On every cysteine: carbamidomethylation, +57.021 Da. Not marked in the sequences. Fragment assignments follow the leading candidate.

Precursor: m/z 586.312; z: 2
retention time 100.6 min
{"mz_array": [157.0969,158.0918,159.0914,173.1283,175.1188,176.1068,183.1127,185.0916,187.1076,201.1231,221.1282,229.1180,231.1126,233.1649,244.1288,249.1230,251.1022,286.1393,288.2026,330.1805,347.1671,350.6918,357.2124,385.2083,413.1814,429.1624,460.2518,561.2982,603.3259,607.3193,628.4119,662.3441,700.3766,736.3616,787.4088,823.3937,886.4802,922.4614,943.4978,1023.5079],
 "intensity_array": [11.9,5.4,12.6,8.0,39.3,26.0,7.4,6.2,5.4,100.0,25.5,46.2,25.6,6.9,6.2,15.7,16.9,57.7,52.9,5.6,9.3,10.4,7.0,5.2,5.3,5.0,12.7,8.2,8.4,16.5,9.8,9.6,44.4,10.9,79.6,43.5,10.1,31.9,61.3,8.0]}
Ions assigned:
175.1188,y1 +R
288.2026,y2 +I
603.3259,y4 +WE
700.3766,y5 +P
350.6918,y5^2
787.4088,y6 +S
886.4802,y7 +V
943.4978,y8 +G
229.1180,b2 +DL
286.1393,b3 +G
385.2083,b4 +V
158.0918,y1-NH3
201.1231,a2
357.2124,a4
157.0969,internal-GV
185.0916,internal-SP
187.1076,internal-VS
244.1288,internal-GVS
413.1814,internal-PWE
159.0914,imm. W
Call: DLGVSPWEIR (confidence 90%)
PTMs: none
Formula: C53H82N14O16
Monoisotopic mass: 1170.6033 Da
Share of listed intensity explained: 66%
Bond coverage: 7 of 9
Precursor neutral mass: 1170.609 Da
Order taken from the database: D1-L2, W7-E8
Probably co-isolated: FTVSEFIGDR (2+), giving b2 249.1230, y3 347.1671, y4 460.2518, y5 607.3193, y6 736.3616, y7 823.3937, y8 922.4614, y9 1023.5079

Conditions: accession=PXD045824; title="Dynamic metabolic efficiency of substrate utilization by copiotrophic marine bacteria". Organisms in this study: Alteromonas macleodii and Ruegeria pomeroyi DSS-3. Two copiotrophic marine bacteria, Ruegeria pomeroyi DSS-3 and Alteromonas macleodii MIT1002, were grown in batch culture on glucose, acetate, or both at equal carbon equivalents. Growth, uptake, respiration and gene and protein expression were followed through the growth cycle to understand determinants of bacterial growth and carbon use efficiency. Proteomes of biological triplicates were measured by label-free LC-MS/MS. The sample: strain: DSS-3; material: cells; medium: acetate. Proteins were cut into peptides with trypsin. Instrument for these spectra: Orbitrap Fusion.